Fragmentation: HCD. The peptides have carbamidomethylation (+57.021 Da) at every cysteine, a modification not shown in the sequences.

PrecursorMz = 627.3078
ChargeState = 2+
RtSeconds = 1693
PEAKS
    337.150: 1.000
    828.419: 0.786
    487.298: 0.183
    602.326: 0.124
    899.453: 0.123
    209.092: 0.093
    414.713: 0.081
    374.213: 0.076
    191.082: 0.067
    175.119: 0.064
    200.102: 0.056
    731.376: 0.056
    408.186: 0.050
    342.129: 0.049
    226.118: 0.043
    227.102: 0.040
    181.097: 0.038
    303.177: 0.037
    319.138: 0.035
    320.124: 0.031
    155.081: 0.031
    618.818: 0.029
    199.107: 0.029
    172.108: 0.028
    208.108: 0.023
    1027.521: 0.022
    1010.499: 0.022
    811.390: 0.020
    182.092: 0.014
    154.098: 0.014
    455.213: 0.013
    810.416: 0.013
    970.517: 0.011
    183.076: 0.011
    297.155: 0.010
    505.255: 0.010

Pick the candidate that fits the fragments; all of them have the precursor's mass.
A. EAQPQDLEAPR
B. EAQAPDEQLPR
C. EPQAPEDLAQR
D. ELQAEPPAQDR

Option C.

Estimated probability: 99%
Interpreted peaks: 175.12 [y1]; 303.18 [y2]; 374.21 [y3]; 487.30 [y4]; 602.33 [y5]; 731.38 [y6]; 828.42 [y7]; 414.71 [y7^2+]; 899.45 [y8]; 1027.52 [y9]; 227.10 [b2]; 810.42 [y7-H2O]; 811.39 [y7-NH3]; 1010.50 [y9-NH3]; 505.26 [y9-H2O^2+]; 209.09 [b2-H2O]; 337.15 [b3-H2O]; 408.19 [b4-H2O]; 199.11 [a2]; 172.11 [int QA-CO]; 200.10 [int QA]; 226.12 [int PQ]; 297.16 [int PQA]; 342.13 [int PED]; 455.21 [int PEDL]